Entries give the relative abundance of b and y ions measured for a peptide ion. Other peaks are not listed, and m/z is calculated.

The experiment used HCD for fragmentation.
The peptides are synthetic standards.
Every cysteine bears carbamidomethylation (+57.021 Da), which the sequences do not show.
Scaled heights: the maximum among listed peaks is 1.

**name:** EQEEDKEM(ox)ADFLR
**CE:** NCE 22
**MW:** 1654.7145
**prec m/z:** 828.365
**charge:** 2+
#m/z,intensidade,atribuição
175.119,0.32,y1
258.108,0.22,b2
288.203,0.09,y2
387.151,0.14,b3
435.271,1.00,y3
513.258,0.14,y8^2+
516.194,0.12,b4
550.298,0.14,y4
570.771,0.12,y9^2+
621.336,0.17,y5
631.221,0.34,b5
635.293,0.17,y10^2+
699.814,0.69,y11^2+
741.309,0.05,b12^2+
759.316,0.12,b6
763.843,0.68,y12^2+
768.371,0.28,y6
888.358,0.20,b7
897.413,0.51,y7
1025.508,0.46,y8
1035.394,0.08,b8
1140.535,0.28,y9
1221.458,0.49,b10
1269.578,0.17,y10
1368.526,0.06,b11
1398.621,0.23,y11
1481.610,0.08,b12

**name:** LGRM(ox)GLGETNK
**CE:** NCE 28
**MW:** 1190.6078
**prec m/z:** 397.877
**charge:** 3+
#m/z,intensidade,atribuição
147.113,0.08,y1
171.113,0.02,b2
237.628,0.01,b4^2+
261.156,0.10,y2
266.139,0.05,b5^2+
274.637,0.02,y5^2+
322.681,0.02,b6^2+
327.214,0.02,b3
331.179,0.01,y6^2+
351.192,0.01,b7^2+
362.203,0.21,y3
415.713,0.02,b8^2+
474.249,0.03,b4
491.246,0.08,y4
511.258,0.05,y9^2+
531.271,0.36,b5
539.769,1.00,y10^2+
548.267,0.79,y5
644.355,0.06,b6
661.352,0.02,y6
701.376,0.03,b7
718.373,0.03,y7
830.419,0.02,b8

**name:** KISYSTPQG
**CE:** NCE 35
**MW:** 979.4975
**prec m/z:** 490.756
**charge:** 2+
#m/z,intensidade,atribuição
204.098,0.21,y2
242.186,0.08,b2
301.151,1.00,y3
329.218,0.07,b3
389.211,0.01,b7^2+
402.198,0.07,y4
492.282,0.09,b4
579.314,0.07,b5
680.361,0.66,b6
777.414,0.05,b7

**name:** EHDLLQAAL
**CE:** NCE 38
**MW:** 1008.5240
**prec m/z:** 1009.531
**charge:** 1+
#m/z,intensidade,atribuição
267.109,0.42,b2
382.136,1.00,b3
495.220,0.29,b4
608.304,0.10,b5
736.362,0.02,b6
807.400,0.01,b7

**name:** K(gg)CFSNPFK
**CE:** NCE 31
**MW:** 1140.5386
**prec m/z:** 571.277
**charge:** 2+
#m/z,intensidade,atribuição
147.113,0.27,y1
294.181,0.17,y2
376.163,0.02,b5^2+
391.234,0.66,y3
403.176,0.15,b2
424.690,0.02,b6^2+
450.208,0.01,y7^2+
505.277,0.13,y4
550.244,0.13,b3
592.309,0.31,y5
637.276,0.11,b4
739.377,1.00,y6
751.319,0.62,b5
848.372,0.04,b6
899.408,0.80,y7
995.440,0.10,b7

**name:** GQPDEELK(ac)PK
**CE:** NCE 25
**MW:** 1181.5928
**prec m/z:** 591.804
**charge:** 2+
#m/z,intensidade,atribuição
186.087,0.17,b2
244.166,0.04,y2
414.271,0.03,y3
499.264,1.00,y8^2+
527.355,0.02,y4
656.398,0.02,y5
785.440,0.03,y6
900.467,0.03,y7
939.442,0.01,b8
997.520,0.47,y8

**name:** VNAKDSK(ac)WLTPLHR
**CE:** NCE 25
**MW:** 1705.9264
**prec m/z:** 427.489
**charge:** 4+
#m/z,intensidade,atribuição
156.593,0.01,y2^2+
175.119,0.08,y1
214.119,0.09,b2
261.661,0.39,y4^2+
312.178,0.26,y2
364.882,0.02,y8^3+
368.727,0.05,y6^2+
425.262,0.10,y3
461.767,0.08,y7^2+
486.251,0.05,b8^2+
498.612,0.11,y12^3+
522.315,1.00,y4
536.627,0.23,y13^3+
593.317,0.06,b10^2+
615.310,0.08,b6
623.362,0.43,y5
647.849,0.06,y10^2+
711.896,0.07,y11^2+
736.446,0.15,y6
747.415,0.02,y12^2+
785.415,0.09,b7
922.526,0.03,y7
971.495,0.04,b8

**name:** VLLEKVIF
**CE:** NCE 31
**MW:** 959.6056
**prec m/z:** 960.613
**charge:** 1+
#m/z,intensidade,atribuição
213.160,0.33,b2
326.244,0.29,b3
455.286,0.31,b4
506.334,0.14,y4
583.381,0.36,b5
682.450,1.00,b6
795.534,0.31,b7

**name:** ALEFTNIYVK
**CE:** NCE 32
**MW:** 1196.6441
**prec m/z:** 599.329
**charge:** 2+
#m/z,intensidade,atribuição
147.113,0.26,y1
185.128,1.00,b2
246.181,0.17,y2
314.171,0.22,b3
369.213,0.03,y6^2+
409.245,0.46,y3
442.747,0.03,y7^2+
461.239,0.02,b4
522.329,0.15,y4
636.372,0.21,y5
737.419,0.51,y6
789.414,0.02,b7
884.488,0.80,y7
1013.530,0.92,y8
1126.614,0.02,y9